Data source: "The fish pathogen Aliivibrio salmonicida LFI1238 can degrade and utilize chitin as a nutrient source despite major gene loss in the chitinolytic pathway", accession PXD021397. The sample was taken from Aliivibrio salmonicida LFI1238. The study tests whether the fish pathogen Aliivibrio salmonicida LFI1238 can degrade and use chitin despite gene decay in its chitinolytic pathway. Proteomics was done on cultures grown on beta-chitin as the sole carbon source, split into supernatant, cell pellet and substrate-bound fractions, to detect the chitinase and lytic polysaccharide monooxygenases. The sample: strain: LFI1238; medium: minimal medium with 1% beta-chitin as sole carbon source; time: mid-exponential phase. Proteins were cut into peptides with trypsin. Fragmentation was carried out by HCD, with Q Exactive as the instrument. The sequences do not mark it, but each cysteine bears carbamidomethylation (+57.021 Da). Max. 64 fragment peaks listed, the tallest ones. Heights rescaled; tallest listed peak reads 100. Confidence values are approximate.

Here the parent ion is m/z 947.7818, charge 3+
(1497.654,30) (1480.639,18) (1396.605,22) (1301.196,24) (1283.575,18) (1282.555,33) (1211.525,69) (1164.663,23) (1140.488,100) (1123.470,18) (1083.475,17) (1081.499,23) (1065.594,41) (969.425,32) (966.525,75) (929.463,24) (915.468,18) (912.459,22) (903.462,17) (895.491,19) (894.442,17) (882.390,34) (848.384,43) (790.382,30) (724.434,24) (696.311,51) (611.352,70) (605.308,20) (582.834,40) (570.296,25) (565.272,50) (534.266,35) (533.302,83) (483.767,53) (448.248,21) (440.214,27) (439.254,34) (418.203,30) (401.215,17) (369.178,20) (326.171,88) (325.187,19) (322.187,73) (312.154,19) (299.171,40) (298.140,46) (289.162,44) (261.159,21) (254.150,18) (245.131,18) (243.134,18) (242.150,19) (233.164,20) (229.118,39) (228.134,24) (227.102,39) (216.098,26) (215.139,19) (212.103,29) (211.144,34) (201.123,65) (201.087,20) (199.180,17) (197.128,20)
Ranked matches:
1. ANIPLDLMYDVVTNAAGNSWMFENR [99%]
Formula: C125H189N33O39S2 | Monoisotopic mass: 2840.3262 Da | Precursor mass error: -0.9 ppm | Share of listed intensity explained: 35% | Cleavages seen: 13 of 24 | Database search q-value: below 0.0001 | Organism: Aliivibrio salmonicida | Observed mass: 2840.324 Da | Stretches of unproven order: A1-I3, P4-V12, N24-R25
Fragment assignments: 289.162 [y2] | 299.171 [b3] | 325.187 [internal NIP] | 326.171 [internal PLD] | 418.203 [y3] | 439.254 [internal IPLD] | 565.272 [y4] | 570.296 [internal PLDLM] | 696.311 [y5] | 882.390 [y6] | 969.425 [y7] | 1083.475 [y8] | 1123.470 [y9-NH3] | 1140.488 [y9] | 1211.525 [y10] | 1282.555 [y11] | 1396.605 [y12] | 1480.639 [y13-NH3] | 1497.654 [y13]